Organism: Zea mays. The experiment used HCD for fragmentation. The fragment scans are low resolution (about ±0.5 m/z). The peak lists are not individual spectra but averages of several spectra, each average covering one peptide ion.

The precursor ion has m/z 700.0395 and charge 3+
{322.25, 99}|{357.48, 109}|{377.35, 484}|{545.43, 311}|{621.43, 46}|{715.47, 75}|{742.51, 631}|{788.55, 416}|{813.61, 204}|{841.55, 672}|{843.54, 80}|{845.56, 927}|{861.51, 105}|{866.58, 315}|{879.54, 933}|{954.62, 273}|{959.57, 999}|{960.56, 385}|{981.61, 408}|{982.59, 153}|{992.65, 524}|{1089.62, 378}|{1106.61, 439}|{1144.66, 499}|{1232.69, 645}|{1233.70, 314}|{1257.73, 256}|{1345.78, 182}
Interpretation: SRGGPTSVVIYDIHALQER (90%)
PTMs: none | Formula: C91H148N28O29 | Residues whose order the peaks leave open: S1-S7, H14-A15, L16-R19
Fragment ions: 841.55 = b9 | 1232.69 = b12 | 742.51 = b8 | 1144.66 = y9 | 377.35 = y6++ | 981.61 = y8 | 866.58 = y7 | 1233.70 = b12 M+1 | 545.43 = y4 | 954.62 = b10 | 1257.73 = y10 | 813.61 = y14-H2O++ | 1345.78 = b13 | 982.59 = y8 M+1 | 322.25 = b7++